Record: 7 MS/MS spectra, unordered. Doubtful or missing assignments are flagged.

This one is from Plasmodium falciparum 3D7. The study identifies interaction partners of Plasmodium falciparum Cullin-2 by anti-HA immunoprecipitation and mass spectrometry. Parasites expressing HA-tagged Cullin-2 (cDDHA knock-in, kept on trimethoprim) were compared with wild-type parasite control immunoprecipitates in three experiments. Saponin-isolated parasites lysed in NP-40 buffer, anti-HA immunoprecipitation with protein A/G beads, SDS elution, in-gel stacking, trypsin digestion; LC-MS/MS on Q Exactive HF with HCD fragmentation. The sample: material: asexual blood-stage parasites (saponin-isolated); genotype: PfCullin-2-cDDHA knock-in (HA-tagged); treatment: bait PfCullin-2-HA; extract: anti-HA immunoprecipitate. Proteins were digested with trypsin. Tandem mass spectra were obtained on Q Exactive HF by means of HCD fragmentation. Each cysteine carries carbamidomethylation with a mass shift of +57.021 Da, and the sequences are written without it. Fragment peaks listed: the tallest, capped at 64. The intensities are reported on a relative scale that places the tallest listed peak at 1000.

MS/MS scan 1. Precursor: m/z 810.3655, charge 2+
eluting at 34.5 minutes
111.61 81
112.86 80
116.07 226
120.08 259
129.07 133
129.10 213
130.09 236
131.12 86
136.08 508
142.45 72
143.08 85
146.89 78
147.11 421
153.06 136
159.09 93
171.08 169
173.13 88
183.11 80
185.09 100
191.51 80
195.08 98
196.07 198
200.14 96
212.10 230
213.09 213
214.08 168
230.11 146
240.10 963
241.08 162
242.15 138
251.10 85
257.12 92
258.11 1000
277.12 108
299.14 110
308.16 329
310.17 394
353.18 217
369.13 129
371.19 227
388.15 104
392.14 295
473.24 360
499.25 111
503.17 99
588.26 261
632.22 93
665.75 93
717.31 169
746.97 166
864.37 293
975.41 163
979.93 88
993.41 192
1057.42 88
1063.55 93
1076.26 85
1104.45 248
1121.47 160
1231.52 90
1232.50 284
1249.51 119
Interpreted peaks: 147.11 y1 | 310.17 y2 | 473.24 y3 | 588.26 y4 | 717.31 y5 | 864.37 y6 | 993.41 y7 | 1121.47 y8 | 1249.51 y9 | 258.11 b2 | 371.19 b3 | 499.25 b4 | 129.10 y1-18 | 130.09 y1-17 | 975.41 y7-18 | 1104.45 y8-17 | 1231.52 y9-18 | 1232.50 y9-17 | 240.10 b2-18 | 241.08 b2-17 | 353.18 b3-18 | 116.07 a1 | 230.11 a2 | 242.15 int. LQ | 257.12 int. QQ | 277.12 int. EF | 392.14 int. FED | 120.08 imm. F | 136.08 imm. Y
Best candidate: (ac)-TNLQQEFEDYYK
Chance of being right: 0.85
Modifications: acetylation on the N-terminus | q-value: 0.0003 | Source protein: Ubiquitin-like protein, putative (PF3D7_0922100, Q8I2T2)

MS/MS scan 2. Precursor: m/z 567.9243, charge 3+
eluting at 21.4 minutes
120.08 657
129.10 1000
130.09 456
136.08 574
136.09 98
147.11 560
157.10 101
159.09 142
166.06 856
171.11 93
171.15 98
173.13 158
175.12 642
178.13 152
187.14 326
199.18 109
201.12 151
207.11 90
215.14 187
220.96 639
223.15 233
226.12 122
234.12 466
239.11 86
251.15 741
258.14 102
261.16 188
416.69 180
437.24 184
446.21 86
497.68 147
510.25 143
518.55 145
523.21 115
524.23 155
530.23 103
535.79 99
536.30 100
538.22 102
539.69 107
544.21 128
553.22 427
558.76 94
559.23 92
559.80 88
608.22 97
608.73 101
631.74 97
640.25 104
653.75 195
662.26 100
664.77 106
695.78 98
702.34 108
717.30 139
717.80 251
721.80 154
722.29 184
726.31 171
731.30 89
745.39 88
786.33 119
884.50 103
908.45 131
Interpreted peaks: 147.11 y1 | 261.16 y2 | 726.31 y11^2 | 530.23 y12^3 | 251.15 b2 | 664.77 b10^2 | 129.10 y1-18 | 130.09 y1-17 | 553.22 y8-17^2 | 717.30 y11-18^2 | 717.80 y11-17^2 | 786.33 y12-17^2 | 223.15 a2 | 159.09 imm. W
Best candidate: IHTVEHEWEELNK, carrying a calcium ion in place of two protons (+37.947 Da) at an undetermined site
Chance of being right: 0.40

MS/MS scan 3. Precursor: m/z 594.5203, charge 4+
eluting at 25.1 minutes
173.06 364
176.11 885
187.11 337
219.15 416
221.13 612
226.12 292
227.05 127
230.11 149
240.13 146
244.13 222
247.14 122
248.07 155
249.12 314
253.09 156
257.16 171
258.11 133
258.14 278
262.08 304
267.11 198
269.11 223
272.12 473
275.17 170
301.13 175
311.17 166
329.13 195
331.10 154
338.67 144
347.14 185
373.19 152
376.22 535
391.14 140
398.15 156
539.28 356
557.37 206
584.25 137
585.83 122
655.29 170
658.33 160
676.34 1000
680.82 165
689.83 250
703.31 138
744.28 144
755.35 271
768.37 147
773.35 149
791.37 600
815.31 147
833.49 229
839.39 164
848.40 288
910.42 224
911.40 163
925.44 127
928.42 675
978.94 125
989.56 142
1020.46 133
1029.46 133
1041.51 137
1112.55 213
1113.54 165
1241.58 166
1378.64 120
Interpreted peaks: 275.17 y2 | 376.22 y3 | 539.28 y4 | 676.34 y5 | 338.67 y5^2 | 226.12 y5^3 | 791.37 y6 | 928.42 y7 | 1041.51 y8 | 1112.55 y9 | 1241.58 y10 | 1378.64 y11 | 689.83 y11^2 | 755.35 y12^2 | 848.40 y14^2 | 978.94 y16^2 | 773.35 y19^3 | 173.06 b2 | 272.12 b3 | 257.16 y2-18 | 258.14 y2-17 | 658.33 y5-18 | 910.42 y7-18 | 911.40 y7-17 | 680.82 y11-18^2 | 839.39 y14-18^2 | 244.13 a3 | 187.11 int. SV | 219.15 int. VF-28 | 221.13 int. FT-28 | 230.11 int. TQ | 247.14 int. VF | 248.07 int. CS | 249.12 int. FT | 253.09 int. HN(deam) | 262.08 int. TC | 267.11 int. HE | 269.11 int. MH | 301.13 int. HY | 329.13 int. CSV-18 | 347.14 int. CSV | 398.15 int. MHE
Best candidate: GDVFTCSVMHEALHN(deam)HYTQK
Chance of being right: 0.99
Modifications: deamidation on N15 | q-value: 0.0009

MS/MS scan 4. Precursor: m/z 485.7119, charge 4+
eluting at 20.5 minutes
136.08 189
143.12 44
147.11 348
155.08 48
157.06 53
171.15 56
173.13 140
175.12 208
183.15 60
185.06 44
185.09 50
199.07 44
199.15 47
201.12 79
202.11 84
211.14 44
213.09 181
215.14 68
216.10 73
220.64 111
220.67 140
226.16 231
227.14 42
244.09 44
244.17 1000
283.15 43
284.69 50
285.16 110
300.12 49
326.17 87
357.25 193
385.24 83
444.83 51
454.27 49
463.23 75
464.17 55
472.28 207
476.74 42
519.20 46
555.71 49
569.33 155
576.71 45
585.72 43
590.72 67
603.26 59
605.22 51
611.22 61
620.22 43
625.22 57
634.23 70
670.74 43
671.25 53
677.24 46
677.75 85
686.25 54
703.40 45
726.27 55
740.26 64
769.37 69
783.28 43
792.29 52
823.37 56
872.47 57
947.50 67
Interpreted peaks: 147.11 y1 | 244.17 y2 | 357.25 y3 | 472.28 y4 | 569.33 y5 | 285.16 y5^2 | 244.09 b2 | 686.25 b11^2 | 792.29 b13^2 | 226.16 y2-18 | 227.14 y2-17 | 454.27 y4-18 | 576.71 b9-17^2 | 634.23 b10-17^2 | 677.24 b11-18^2 | 677.75 b11-17^2 | 726.27 b12-17^2 | 783.28 b13-18^2 | 216.10 a2 | 173.13 int. LS-28 | 183.15 int. LP-28 | 185.09 int. SP | 201.12 int. LS | 211.14 int. LP | 213.09 int. PD | 300.12 int. DSP | 326.17 int. PDL
Best candidate: NECFLSHKDDSPDLPK and a potassium ion in place of a proton (+37.956 Da), position not fixed by the fragments
Chance of being right: 0.40

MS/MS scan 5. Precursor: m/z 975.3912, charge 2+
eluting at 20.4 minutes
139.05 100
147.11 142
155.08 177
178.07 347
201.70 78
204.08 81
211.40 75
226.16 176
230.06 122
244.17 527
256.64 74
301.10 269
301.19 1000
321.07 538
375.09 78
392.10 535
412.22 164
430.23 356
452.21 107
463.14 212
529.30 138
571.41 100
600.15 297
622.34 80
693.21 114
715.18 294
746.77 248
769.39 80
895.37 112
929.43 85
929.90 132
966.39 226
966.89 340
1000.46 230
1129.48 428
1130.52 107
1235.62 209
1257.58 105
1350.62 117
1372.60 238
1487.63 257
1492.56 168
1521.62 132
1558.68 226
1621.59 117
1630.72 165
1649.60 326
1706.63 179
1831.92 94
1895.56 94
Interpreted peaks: 147.11 y1 | 244.17 y2 | 301.19 y3 | 452.21 y4 | 769.39 y7 | 929.43 y8 | 1000.46 y9 | 1129.48 y10 | 1257.58 y11 | 1372.60 y12 | 1487.63 y13 | 1558.68 y14 | 895.37 y16^2 | 321.07 b2 | 392.10 b3 | 463.14 b4 | 693.21 b6 | 1649.60 b14 | 1706.63 b15 | 226.16 y2-18 | 966.39 p-18^2 | 966.89 p-17^2 | 155.08 int. GP
Best candidate: CCAADDKEACFAVEGPK, carrying a sodium ion in place of a proton (+21.982 Da) at an undetermined site
Chance of being right: 0.90
Source protein: Albumin (ALB, P02769)

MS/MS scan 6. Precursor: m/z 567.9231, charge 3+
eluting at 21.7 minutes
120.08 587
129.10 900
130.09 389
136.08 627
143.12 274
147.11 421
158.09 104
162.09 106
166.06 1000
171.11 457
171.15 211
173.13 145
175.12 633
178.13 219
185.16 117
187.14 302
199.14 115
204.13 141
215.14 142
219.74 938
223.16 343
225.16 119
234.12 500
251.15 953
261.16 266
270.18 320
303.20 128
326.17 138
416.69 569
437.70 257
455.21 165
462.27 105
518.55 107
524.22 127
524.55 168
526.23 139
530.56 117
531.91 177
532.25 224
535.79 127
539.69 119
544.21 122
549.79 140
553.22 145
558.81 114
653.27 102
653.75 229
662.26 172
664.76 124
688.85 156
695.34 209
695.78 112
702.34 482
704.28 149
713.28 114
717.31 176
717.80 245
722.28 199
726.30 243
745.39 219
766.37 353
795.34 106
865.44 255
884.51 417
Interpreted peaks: 147.11 y1 | 261.16 y2 | 726.30 y11^2 | 251.15 b2 | 664.76 b10^2 | 129.10 y1-18 | 130.09 y1-17 | 553.22 y8-17^2 | 717.31 y11-18^2 | 223.16 a2 | 717.80 y11-18^2 M+1
Best candidate: IHTVEHEWEELNK and a calcium ion in place of two protons (+37.947 Da), position not fixed by the fragments
Chance of being right: 0.40

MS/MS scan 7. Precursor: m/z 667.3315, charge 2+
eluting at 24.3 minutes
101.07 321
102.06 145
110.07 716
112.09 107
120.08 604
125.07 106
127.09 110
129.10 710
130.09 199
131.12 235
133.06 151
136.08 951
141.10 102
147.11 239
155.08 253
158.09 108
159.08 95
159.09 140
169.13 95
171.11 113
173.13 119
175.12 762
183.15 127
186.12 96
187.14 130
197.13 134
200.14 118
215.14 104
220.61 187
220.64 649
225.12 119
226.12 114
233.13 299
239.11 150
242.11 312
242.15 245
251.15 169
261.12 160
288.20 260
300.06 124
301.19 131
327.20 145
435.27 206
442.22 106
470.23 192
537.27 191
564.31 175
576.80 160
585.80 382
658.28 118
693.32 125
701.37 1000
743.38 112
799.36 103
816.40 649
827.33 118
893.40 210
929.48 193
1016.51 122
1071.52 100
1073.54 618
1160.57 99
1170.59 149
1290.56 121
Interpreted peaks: 175.12 y1 | 288.20 y2 | 435.27 y3 | 564.31 y4 | 701.37 y5 | 816.40 y6 | 929.48 y7 | 1016.51 y8 | 1073.54 y9 | 537.27 y9^2 | 1170.59 y10 | 585.80 y10^2 | 261.12 b2 | 158.09 y1-17 | 799.36 y6-17 | 576.80 y10-18^2 | 233.13 a2 | 127.09 int. PG-28 | 155.08 int. PG | 242.11 int. PGS | 470.23 int. PGSIN(deam) | 102.06 imm. E | 110.07 imm. H | 112.09 imm. R-17 | 120.08 imm. F | 136.08 imm. Y
Best candidate: YPGSIN(deam)HEFLR
Chance of being right: 0.99
Modifications: deamidation on N6 | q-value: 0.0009 | Source protein: Ubiquitin-like protein, putative (PF3D7_0922100, Q8I2T2)